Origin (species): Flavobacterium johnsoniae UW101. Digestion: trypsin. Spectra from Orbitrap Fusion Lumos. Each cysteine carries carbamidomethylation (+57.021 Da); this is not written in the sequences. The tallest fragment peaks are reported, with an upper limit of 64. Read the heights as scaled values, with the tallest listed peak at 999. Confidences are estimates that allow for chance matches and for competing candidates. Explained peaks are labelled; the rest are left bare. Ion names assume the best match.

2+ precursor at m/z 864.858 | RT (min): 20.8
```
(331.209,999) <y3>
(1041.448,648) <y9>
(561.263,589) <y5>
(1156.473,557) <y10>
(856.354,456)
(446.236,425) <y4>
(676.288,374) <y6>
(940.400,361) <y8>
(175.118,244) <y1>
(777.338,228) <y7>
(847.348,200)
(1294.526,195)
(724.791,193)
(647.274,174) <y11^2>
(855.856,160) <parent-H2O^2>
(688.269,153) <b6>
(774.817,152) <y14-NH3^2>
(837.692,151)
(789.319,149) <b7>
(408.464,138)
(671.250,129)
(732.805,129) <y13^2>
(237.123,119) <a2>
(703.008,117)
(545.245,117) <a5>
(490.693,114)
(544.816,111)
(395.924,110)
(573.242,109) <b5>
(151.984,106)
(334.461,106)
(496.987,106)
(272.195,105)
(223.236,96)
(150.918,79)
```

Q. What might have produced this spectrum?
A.
1. YTGNHDTYTN(+0.98)DDGVR, 99%

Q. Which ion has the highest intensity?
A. The peak at m/z 331.209 comes from y3, that is, the last 3 residues (GVR), charge 1+.

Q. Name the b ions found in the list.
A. b5, b6 and b7.

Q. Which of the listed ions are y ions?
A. y1, y3, y4, y5, y6, y7, y8, y9, y10, y11 and y13.

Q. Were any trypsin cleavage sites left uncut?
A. It has none.